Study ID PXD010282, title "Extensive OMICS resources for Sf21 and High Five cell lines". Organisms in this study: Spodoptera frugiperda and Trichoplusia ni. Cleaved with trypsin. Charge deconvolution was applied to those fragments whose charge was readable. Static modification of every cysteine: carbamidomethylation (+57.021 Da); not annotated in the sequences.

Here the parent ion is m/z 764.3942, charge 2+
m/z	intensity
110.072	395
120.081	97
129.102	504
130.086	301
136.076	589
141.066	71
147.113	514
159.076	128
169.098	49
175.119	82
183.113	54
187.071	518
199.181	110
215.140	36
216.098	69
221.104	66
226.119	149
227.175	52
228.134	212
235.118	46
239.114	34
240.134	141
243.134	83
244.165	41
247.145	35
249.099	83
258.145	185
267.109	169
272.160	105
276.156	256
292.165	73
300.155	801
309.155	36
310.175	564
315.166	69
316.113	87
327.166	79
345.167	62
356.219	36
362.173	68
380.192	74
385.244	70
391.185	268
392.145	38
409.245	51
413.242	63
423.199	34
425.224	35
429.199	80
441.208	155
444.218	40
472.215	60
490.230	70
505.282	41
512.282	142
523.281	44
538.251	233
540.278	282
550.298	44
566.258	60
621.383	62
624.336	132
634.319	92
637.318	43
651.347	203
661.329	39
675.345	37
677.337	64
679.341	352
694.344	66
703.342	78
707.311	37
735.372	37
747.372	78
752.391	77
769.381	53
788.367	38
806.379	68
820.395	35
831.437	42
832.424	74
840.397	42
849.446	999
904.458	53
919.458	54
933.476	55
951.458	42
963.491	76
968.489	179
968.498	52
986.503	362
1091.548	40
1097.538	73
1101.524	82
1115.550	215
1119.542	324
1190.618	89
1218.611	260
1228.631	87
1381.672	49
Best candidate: GELIEHPQTNVYK (prob. 99%)
Mods: none; Precursor mass error: +0.6 ppm; Intensity explained: 73%; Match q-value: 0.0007; Precursor neutral mass: 1526.774 Da; Order taken from the database: G1-E2, T9-N10
Ion assignments: Imm-H at 110.072, y1-H2O at 129.102, y1-NH3 at 130.086, Imm-Y at 136.076, y1 at 147.113, a2 at 159.076, b2 at 187.071, internal LI-CO at 199.181, internal EL-CO at 215.140, internal TN at 216.098, internal PQ at 226.119, internal LI at 227.175, internal HP at 235.118, internal EH-CO at 239.114, internal EL at 243.134, internal EH-H2O at 249.099, internal EH at 267.109, a3 at 272.160, y2-H2O at 292.165, b3 at 300.155, internal PQT-H2O at 309.155, y2 at 310.175, internal TNV at 315.166, internal PQT at 327.166, internal ELI at 356.219, internal IEH at 380.192, a4 at 385.244, y3 at 409.245, b4 at 413.242, y7(2+) at 425.224, internal PQTN at 441.208, b8-NH3(2+) at 444.218, internal PQTNV at 540.278, y5 at 624.336, a6 at 651.347, b6-H2O at 661.329, b6 at 679.341, internal PQTNVY at 703.342, y6-NH3 at 735.372, y6 at 752.391, y7-H2O at 831.437, y7-NH3 at 832.424, y7 at 849.446, b8 at 904.458, y8-H2O at 968.498, y8 at 986.503, a10 at 1091.548, y9-H2O at 1097.538, b10-H2O at 1101.524, y9 at 1115.550, b10 at 1119.542, a11 at 1190.618, b11 at 1218.611, y10 at 1228.631, b12 at 1381.672